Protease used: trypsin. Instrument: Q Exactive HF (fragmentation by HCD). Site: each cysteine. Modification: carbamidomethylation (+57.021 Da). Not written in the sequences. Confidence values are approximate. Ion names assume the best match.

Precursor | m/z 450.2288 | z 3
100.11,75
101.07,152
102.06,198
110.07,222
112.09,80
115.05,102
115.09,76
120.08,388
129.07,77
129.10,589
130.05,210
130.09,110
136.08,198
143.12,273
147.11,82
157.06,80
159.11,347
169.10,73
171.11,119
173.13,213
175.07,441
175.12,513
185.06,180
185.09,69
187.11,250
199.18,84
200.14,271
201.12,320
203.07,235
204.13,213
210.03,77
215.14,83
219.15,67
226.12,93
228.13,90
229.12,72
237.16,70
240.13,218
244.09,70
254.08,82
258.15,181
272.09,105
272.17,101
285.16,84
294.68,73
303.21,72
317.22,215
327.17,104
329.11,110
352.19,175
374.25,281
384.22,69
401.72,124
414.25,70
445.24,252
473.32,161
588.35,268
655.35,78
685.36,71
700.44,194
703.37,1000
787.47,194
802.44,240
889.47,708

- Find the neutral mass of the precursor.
  1347.665 Da, obtained as 3 × (m/z − 1.00728).

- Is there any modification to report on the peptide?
  No modifications to list.

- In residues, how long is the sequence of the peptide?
  Its length is 13 residues.

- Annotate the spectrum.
  175.12 -> y1, 303.21 -> y2, 374.25 -> y3, 473.32 -> y4, 237.16 -> y4^2+, 588.35 -> y5, 294.68 -> y5^2+, 703.37 -> y6, 352.19 -> y6^2+, 802.44 -> y7, 401.72 -> y7^2+, 889.47 -> y8, 445.24 -> y8^2+, 203.07 -> b2, 685.36 -> y6-H2O, 185.06 -> b2-H2O, 272.09 -> b3-H2O, 329.11 -> b4-H2O, 175.07 -> a2, 143.12 -> int(GI-CO), 159.11 -> int(SV-CO), 169.10 -> int(SV-H2O), 171.11 -> int(GI), 173.13 -> int(IS-CO), 187.11 -> int(SV), 200.14 -> int(AK), 201.12 -> int(IS), 240.13 -> int(SGI-H2O), 258.15 -> int(SGI), 112.09 -> imm R-NH3

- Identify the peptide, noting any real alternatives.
  1) DSSGISVDDVAKR - 0.99

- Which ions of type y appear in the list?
  y1, y2, y3, y4, y5, y6, y7 and y8.

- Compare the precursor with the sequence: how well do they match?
  Calculated m/z 450.2283 implies an error of +1.1 ppm.